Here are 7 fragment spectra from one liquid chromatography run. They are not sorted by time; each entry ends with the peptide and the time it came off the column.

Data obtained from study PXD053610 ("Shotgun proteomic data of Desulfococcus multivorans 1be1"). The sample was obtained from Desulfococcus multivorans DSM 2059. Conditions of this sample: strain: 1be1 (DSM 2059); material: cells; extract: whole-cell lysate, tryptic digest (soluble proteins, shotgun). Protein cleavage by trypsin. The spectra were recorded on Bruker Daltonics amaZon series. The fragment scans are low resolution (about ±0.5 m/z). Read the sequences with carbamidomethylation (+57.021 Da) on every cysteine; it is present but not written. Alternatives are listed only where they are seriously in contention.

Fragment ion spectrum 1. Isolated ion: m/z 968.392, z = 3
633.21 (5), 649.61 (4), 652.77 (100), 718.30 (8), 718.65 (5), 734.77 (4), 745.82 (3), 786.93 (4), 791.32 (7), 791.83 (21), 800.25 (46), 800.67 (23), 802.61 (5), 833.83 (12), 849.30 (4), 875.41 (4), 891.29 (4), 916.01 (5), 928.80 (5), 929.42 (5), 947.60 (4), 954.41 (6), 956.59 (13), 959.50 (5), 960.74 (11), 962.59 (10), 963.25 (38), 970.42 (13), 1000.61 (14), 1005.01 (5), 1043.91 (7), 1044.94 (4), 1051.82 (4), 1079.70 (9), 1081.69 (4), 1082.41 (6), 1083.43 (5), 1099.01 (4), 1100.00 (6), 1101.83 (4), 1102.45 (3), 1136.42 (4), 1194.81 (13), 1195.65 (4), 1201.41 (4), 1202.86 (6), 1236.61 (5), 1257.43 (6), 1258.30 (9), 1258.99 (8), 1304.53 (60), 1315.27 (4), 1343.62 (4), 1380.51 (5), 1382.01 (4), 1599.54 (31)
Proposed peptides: {"GCNAIWDHPADCAMPCATENEINEK": "99%"}
Peak assignments:
633.21 5 unknown
649.61 4 unknown
652.77 100 y11++
718.30 8 y12++
718.65 5 unknown
734.77 4 unknown
745.82 3 unknown
786.93 4 unknown
791.32 7 unknown
791.83 21 unknown
800.25 46 b14++
800.67 23 unknown
802.61 5 unknown
833.83 12 y14++
849.30 4 unknown
875.41 4 y7
891.29 4 y15++
916.01 5 unknown
928.80 5 b16++
929.42 5 unknown
947.60 4 unknown
954.41 6 b8
956.59 13 unknown
959.50 5 unknown
960.74 11 unknown
962.59 10 p-H2O+++
963.25 38 unknown
970.42 13 unknown
1000.61 14 unknown
1005.01 5 unknown
1043.91 7 y18++
1044.94 4 unknown
1051.82 4 unknown
1079.70 9 b19++
1081.69 4 unknown
1082.41 6 unknown
1083.43 5 unknown
1099.01 4 unknown
1100.00 6 unknown
1101.83 4 unknown
1102.45 3 unknown
1136.42 4 b20++
1194.81 13 y20++
1195.65 4 unknown
1201.41 4 unknown
1202.86 6 unknown
1236.61 5 unknown
1257.43 6 b22++
1258.30 9 unknown
1258.99 8 unknown
1304.53 60 y11
1315.27 4 unknown
1343.62 4 y23++
1380.51 5 b12-NH3
1382.01 4 unknown
1599.54 31 b14
Elution time: 99.9 minutes

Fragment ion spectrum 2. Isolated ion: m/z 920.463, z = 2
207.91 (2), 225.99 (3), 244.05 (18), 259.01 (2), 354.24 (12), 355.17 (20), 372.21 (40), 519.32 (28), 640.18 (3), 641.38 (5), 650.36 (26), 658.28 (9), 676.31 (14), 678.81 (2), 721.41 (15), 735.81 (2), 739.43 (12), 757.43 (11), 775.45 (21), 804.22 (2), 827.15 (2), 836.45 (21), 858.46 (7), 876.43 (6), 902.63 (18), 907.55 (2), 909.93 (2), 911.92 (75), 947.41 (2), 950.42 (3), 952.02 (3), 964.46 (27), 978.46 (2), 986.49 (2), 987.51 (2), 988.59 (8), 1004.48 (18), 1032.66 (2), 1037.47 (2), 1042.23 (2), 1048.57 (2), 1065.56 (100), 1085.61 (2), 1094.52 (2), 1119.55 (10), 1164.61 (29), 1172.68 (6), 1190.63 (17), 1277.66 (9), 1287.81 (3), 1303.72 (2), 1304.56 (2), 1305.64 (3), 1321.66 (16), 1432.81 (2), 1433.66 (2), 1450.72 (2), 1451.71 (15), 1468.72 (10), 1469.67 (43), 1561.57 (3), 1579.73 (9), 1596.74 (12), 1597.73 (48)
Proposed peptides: {"MGVSSTLVTQDAMFQPK": "99%"}
Peak assignments:
207.91 2 unknown
225.99 3 unknown
244.05 18 y2
259.01 2 unknown
354.24 12 y3-H2O
355.17 20 y3-NH3
372.21 40 y3
519.32 28 y4
640.18 3 unknown
641.38 5 unknown
650.36 26 y5
658.28 9 b7-H2O
676.31 14 b7
678.81 2 unknown
721.41 15 y6
735.81 2 unknown
739.43 12 unknown
757.43 11 b8-H2O
775.45 21 b8
804.22 2 unknown
827.15 2 unknown
836.45 21 y7
858.46 7 b9-H2O
876.43 6 b9
902.63 18 unknown
907.55 2 unknown
909.93 2 unknown
911.92 75 unknown
947.41 2 unknown
950.42 3 unknown
952.02 3 unknown
964.46 27 y8
978.46 2 unknown
986.49 2 b10-H2O
987.51 2 b10-NH3
988.59 8 unknown
1004.48 18 b10
1032.66 2 unknown
1037.47 2 unknown
1042.23 2 unknown
1048.57 2 y9-NH3
1065.56 100 y9
1085.61 2 unknown
1094.52 2 unknown
1119.55 10 b11
1164.61 29 y10
1172.68 6 b12-H2O
1190.63 17 b12
1277.66 9 y11
1287.81 3 unknown
1303.72 2 b13-H2O
1304.56 2 unknown
1305.64 3 unknown
1321.66 16 b13
1432.81 2 unknown
1433.66 2 unknown
1450.72 2 b14-H2O
1451.71 15 b14-NH3
1468.72 10 b14
1469.67 43 unknown
1561.57 3 unknown
1579.73 9 b15-NH3
1596.74 12 b15
1597.73 48 unknown
Elution time: 117.5 minutes

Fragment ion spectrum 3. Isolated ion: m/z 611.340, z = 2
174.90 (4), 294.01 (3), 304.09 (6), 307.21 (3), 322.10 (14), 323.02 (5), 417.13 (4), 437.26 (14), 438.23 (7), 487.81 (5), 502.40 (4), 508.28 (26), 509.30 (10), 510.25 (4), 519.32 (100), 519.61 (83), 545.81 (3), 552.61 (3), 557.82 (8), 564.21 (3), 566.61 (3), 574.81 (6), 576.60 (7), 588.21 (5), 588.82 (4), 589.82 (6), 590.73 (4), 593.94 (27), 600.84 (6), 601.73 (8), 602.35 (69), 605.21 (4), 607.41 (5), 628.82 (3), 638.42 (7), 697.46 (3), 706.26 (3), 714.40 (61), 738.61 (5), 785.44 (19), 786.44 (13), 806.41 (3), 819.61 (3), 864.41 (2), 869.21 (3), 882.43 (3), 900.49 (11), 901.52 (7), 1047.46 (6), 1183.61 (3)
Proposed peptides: {"ALHDAPTVLER": "99%"}
Peak assignments:
174.90 4 unknown
294.01 3 unknown
304.09 6 unknown
307.21 3 unknown
322.10 14 b3
323.02 5 unknown
417.13 4 y3
437.26 14 b4
438.23 7 unknown
487.81 5 unknown
502.40 4 unknown
508.28 26 b5
509.30 10 b5 13C
510.25 4 unknown
519.32 100 y9++
519.61 83 unknown
545.81 3 unknown
552.61 3 unknown
557.82 8 unknown
564.21 3 unknown
566.61 3 unknown
574.81 6 unknown
576.60 7 unknown
588.21 5 unknown
588.82 4 unknown
589.82 6 unknown
590.73 4 unknown
593.94 27 unknown
600.84 6 unknown
601.73 8 unknown
602.35 69 p-H2O++
605.21 4 b6
607.41 5 unknown
628.82 3 unknown
638.42 7 unknown
697.46 3 y6-NH3
706.26 3 b7
714.40 61 y6
738.61 5 unknown
785.44 19 y7
786.44 13 y7 13C
806.41 3 unknown
819.61 3 unknown
864.41 2 unknown
869.21 3 unknown
882.43 3 y8-H2O
900.49 11 y8
901.52 7 unknown
1047.46 6 b10
1183.61 3 unknown
Elution time: 48.8 minutes

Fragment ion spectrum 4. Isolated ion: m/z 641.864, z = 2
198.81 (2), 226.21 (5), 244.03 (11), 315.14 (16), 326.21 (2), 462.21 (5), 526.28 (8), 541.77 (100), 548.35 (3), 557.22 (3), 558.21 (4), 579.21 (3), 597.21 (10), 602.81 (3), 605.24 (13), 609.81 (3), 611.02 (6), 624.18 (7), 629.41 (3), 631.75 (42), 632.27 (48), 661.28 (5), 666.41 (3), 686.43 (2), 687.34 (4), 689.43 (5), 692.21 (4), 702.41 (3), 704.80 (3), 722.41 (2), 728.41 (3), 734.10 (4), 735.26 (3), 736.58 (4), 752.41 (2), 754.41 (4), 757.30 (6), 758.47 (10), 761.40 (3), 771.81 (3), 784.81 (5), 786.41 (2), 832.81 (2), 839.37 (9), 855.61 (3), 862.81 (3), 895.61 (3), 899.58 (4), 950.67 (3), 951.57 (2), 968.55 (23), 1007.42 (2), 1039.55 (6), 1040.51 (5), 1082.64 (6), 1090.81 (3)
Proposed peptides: {"LSPDLAEEIAPK": "99%"}
Peak assignments:
198.81 2 unknown
226.21 5 y2-H2O
244.03 11 y2
315.14 16 y3
326.21 2 unknown
462.21 5 unknown
526.28 8 b5
541.77 100 y10++
548.35 3 unknown
557.22 3 y5
558.21 4 unknown
579.21 3 b6-H2O
597.21 10 b6
602.81 3 unknown
605.24 13 unknown
609.81 3 unknown
611.02 6 unknown
624.18 7 unknown
629.41 3 unknown
631.75 42 unknown
632.27 48 unknown
661.28 5 unknown
666.41 3 unknown
686.43 2 y6
687.34 4 unknown
689.43 5 unknown
692.21 4 unknown
702.41 3 unknown
704.80 3 unknown
722.41 2 unknown
728.41 3 unknown
734.10 4 unknown
735.26 3 unknown
736.58 4 unknown
752.41 2 unknown
754.41 4 unknown
757.30 6 y7
758.47 10 unknown
761.40 3 unknown
771.81 3 unknown
784.81 5 unknown
786.41 2 unknown
832.81 2 unknown
839.37 9 unknown
855.61 3 unknown
862.81 3 unknown
895.61 3 unknown
899.58 4 unknown
950.67 3 unknown
951.57 2 unknown
968.55 23 b9
1007.42 2 unknown
1039.55 6 b10
1040.51 5 b10 13C
1082.64 6 y10
1090.81 3 unknown
Elution time: 97.8 minutes

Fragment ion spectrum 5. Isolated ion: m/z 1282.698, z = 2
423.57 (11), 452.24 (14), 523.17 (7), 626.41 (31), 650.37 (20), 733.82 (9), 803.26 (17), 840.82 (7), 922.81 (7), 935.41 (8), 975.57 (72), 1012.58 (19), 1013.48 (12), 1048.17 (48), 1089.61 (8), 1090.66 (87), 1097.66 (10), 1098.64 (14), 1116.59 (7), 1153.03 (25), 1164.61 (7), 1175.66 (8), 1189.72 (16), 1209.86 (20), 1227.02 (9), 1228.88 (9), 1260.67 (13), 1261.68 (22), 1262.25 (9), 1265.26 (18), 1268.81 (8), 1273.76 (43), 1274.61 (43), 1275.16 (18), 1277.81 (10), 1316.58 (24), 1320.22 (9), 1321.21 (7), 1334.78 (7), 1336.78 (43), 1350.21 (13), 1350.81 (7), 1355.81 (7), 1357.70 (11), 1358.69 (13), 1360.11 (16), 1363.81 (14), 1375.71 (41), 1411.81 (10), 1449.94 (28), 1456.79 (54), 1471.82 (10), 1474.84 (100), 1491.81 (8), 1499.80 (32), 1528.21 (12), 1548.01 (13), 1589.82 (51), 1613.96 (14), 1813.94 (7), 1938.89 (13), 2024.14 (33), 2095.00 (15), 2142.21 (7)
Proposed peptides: {"EQIVAPLAQDYFVDPEVNLYIK": "99%"}
Peak assignments:
423.57 11 unknown
452.24 14 b4-H2O
523.17 7 unknown
626.41 31 unknown
650.37 20 y5
733.82 9 unknown
803.26 17 unknown
840.82 7 unknown
922.81 7 unknown
935.41 8 unknown
975.57 72 y8
1012.58 19 y17++
1013.48 12 unknown
1048.17 48 y18++
1089.61 8 unknown
1090.66 87 y9
1097.66 10 y19++
1098.64 14 unknown
1116.59 7 unknown
1153.03 25 unknown
1164.61 7 unknown
1175.66 8 unknown
1189.72 16 y10
1209.86 20 unknown
1227.02 9 unknown
1228.88 9 unknown
1260.67 13 unknown
1261.68 22 unknown
1262.25 9 unknown
1265.26 18 unknown
1268.81 8 unknown
1273.76 43 p-H2O++
1274.61 43 unknown
1275.16 18 unknown
1277.81 10 unknown
1316.58 24 unknown
1320.22 9 unknown
1321.21 7 unknown
1334.78 7 unknown
1336.78 43 y11
1350.21 13 unknown
1350.81 7 unknown
1355.81 7 unknown
1357.70 11 b12-H2O
1358.69 13 b12-NH3
1360.11 16 unknown
1363.81 14 unknown
1375.71 41 b12
1411.81 10 unknown
1449.94 28 unknown
1456.79 54 b13-H2O
1471.82 10 unknown
1474.84 100 b13
1491.81 8 unknown
1499.80 32 y12
1528.21 12 unknown
1548.01 13 unknown
1589.82 51 b14
1613.96 14 unknown
1813.94 7 y15
1938.89 13 unknown
2024.14 33 y17
2095.00 15 y18
2142.21 7 b19
Elution time: 184.8 minutes

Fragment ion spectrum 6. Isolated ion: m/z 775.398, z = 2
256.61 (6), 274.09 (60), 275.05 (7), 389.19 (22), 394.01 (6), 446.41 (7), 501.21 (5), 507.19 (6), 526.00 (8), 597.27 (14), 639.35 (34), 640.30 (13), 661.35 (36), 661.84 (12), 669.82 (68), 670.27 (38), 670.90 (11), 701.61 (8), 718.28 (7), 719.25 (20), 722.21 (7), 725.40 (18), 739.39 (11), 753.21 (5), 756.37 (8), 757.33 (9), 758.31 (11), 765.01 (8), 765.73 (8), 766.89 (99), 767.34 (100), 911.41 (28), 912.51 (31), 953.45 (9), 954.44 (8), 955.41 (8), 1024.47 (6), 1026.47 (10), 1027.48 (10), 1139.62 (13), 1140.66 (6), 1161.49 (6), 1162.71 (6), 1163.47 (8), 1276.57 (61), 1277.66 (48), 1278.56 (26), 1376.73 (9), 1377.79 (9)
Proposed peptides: {"NPQAIDWQAHDVR": "99%"}
Peak assignments:
256.61 6 unknown
274.09 60 y2
275.05 7 unknown
389.19 22 y3
394.01 6 unknown
446.41 7 unknown
501.21 5 unknown
507.19 6 b5-NH3
526.00 8 unknown
597.27 14 y5
639.35 34 b6
640.30 13 b6 13C
661.35 36 unknown
661.84 12 unknown
669.82 68 y11++
670.27 38 unknown
670.90 11 unknown
701.61 8 unknown
718.28 7 y12++
719.25 20 unknown
722.21 7 unknown
725.40 18 y6
739.39 11 unknown
753.21 5 unknown
756.37 8 unknown
757.33 9 unknown
758.31 11 unknown
765.01 8 unknown
765.73 8 unknown
766.89 99 unknown
767.34 100 p-NH3++
911.41 28 y7
912.51 31 unknown
953.45 9 b8
954.44 8 unknown
955.41 8 unknown
1024.47 6 b9
1026.47 10 y8
1027.48 10 unknown
1139.62 13 y9
1140.66 6 y9 13C
1161.49 6 b10
1162.71 6 unknown
1163.47 8 unknown
1276.57 61 b11
1277.66 48 b11 13C
1278.56 26 unknown
1376.73 9 unknown
1377.79 9 unknown
Elution time: 59.4 minutes

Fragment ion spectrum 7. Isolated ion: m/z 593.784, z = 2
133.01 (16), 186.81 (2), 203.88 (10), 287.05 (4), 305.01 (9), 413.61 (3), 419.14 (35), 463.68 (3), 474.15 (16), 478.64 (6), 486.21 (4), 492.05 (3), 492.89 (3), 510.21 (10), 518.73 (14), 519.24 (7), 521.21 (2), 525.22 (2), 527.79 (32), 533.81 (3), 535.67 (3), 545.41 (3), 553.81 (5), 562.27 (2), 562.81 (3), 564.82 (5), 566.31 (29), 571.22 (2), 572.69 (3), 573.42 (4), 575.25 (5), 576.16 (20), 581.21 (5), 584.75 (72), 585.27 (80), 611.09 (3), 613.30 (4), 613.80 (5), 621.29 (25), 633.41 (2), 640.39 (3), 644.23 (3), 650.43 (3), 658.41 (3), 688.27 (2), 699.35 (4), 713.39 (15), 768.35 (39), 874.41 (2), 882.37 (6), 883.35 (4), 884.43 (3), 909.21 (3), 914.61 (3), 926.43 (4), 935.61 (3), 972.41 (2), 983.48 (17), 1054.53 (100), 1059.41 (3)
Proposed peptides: {"KSEEFFNTAN": "99%"}
Peak assignments:
133.01 16 y1
186.81 2 unknown
203.88 10 y2
287.05 4 y3-H2O
305.01 9 y3
413.61 3 unknown
419.14 35 y4
463.68 3 unknown
474.15 16 b4
478.64 6 unknown
486.21 4 unknown
492.05 3 unknown
492.89 3 unknown
510.21 10 unknown
518.73 14 b9-H2O++
519.24 7 unknown
521.21 2 unknown
525.22 2 unknown
527.79 32 b9++
533.81 3 unknown
535.67 3 unknown
545.41 3 unknown
553.81 5 unknown
562.27 2 unknown
562.81 3 unknown
564.82 5 unknown
566.31 29 y5
571.22 2 unknown
572.69 3 unknown
573.42 4 unknown
575.25 5 unknown
576.16 20 unknown
581.21 5 unknown
584.75 72 p-H2O++
585.27 80 unknown
611.09 3 unknown
613.30 4 unknown
613.80 5 unknown
621.29 25 b5
633.41 2 unknown
640.39 3 unknown
644.23 3 unknown
650.43 3 unknown
658.41 3 unknown
688.27 2 unknown
699.35 4 unknown
713.39 15 y6
768.35 39 b6
874.41 2 unknown
882.37 6 b7
883.35 4 unknown
884.43 3 unknown
909.21 3 unknown
914.61 3 unknown
926.43 4 unknown
935.61 3 unknown
972.41 2 unknown
983.48 17 b8
1054.53 100 b9
1059.41 3 unknown
Elution time: 52.5 minutes